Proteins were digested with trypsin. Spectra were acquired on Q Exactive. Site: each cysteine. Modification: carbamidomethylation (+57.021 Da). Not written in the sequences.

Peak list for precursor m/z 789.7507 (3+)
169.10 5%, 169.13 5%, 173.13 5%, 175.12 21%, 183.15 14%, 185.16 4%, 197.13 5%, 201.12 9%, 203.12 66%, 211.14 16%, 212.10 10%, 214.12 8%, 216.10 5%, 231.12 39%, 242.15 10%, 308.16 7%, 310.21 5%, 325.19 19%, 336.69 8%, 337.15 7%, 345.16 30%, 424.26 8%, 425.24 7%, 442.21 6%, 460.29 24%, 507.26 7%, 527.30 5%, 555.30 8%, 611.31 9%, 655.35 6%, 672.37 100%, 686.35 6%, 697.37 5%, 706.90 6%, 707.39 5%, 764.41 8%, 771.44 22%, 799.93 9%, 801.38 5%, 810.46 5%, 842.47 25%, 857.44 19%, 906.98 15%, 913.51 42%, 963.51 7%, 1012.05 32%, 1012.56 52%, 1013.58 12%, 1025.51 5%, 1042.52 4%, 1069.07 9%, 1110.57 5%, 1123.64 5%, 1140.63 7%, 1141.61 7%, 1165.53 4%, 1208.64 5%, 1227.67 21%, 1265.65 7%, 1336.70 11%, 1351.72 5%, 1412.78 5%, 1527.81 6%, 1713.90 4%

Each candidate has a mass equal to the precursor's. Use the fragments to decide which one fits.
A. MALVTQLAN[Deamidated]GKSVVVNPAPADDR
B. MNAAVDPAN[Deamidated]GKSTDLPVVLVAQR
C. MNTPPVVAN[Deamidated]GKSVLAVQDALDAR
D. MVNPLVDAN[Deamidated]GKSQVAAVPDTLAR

MVNPLVDAN[Deamidated]GKSQVAAVPDTLAR, listed as D.

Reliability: confident, 98%
Peak annotations: 175.12 -> y1, 460.29 -> y4, 672.37 -> y6, 336.69 -> y6++, 771.44 -> y7, 842.47 -> y8, 913.51 -> y9, 1140.63 -> y11, 1227.67 -> y12, 1412.78 -> y14, 706.90 -> y14++, 1527.81 -> y15, 764.41 -> y15++, 799.93 -> y16++, 857.44 -> y17++, 906.98 -> y18++, 963.51 -> y19++, 1012.05 -> y20++, 1069.07 -> y21++, 231.12 -> b2, 345.16 -> b3, 442.21 -> b4, 555.30 -> b5, 655.35 -> y6-NH3, 203.12 -> a2, 527.30 -> a5, 169.13 -> internal VP-CO, 183.15 -> internal PL-CO, 197.13 -> internal VP, 211.14 -> internal PL, 212.10 -> internal NP, 214.12 -> internal VN, 216.10 -> internal SQ, 242.15 -> internal VAA, 310.21 -> internal PLV, 325.19 -> internal NPL, 424.26 -> internal VNPL, 425.24 -> internal PLVD, 611.31 -> internal PLVDAN[Deamidated], 1012.56 -> y20++ 13C